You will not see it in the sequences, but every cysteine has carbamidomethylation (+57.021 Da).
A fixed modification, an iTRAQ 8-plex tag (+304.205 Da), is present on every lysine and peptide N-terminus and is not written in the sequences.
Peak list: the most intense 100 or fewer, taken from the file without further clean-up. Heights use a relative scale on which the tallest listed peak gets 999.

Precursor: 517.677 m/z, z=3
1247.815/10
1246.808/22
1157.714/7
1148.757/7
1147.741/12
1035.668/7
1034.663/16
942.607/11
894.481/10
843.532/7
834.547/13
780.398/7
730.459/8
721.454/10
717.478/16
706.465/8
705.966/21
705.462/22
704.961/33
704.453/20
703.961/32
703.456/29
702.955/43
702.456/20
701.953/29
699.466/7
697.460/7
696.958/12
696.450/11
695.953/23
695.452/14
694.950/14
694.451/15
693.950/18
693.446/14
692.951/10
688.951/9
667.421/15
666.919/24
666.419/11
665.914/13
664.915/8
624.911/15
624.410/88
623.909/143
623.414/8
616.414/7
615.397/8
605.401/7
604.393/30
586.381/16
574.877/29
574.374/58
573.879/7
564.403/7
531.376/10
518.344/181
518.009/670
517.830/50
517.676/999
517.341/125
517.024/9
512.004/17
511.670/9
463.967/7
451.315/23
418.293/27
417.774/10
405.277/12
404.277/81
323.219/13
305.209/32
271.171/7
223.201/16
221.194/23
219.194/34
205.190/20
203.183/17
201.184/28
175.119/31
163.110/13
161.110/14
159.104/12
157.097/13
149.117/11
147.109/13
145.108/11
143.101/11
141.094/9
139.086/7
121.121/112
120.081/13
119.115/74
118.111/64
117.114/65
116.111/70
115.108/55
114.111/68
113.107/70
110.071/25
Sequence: VLSIINKR
Confidence: confident, 99%
Molecular formula: C56[13C]14H127N19[15N]2O17 | Protein: Heat shock protein Hsp90 (HSP90, B7GEF7) | Location: 425-432 | Taxon: Phaeodactylum tricornutum | Precursor neutral mass: 1550.009 Da
Ion assignments: 113.107 = reporter, 114.111 = reporter, 115.108 = reporter, 116.111 = reporter, 117.114 = reporter, 118.111 = reporter, 119.115 = reporter, 121.121 = reporter, 175.119 = y1, 305.209 = whole tag, 404.277 = b1, 405.277 = b1 isotope, 417.774 = y4++, 511.670 = precursor-H2O+++, 512.004 = precursor-NH3+++, 517.676 = precursor+++, 518.009 = precursor+++ isotope, 518.344 = precursor+++ 2nd isotope, 574.374 = y7++, 574.877 = y7++ isotope, 586.381 = b3-H2O, 604.393 = b3, 605.401 = b3 isotope, 688.951 = b7++, 699.466 = b4-H2O, 717.478 = b4, 721.454 = y3, 834.547 = y4, 1034.663 = y6, 1035.668 = y6 isotope, 1147.741 = y7

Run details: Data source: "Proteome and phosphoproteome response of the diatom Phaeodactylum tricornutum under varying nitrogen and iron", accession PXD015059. This sample is of Phaeodactylum tricornutum origin. The sample: material: cells. Protease for the digest: trypsin. Tandem mass spectra were obtained on LTQ Orbitrap Velos.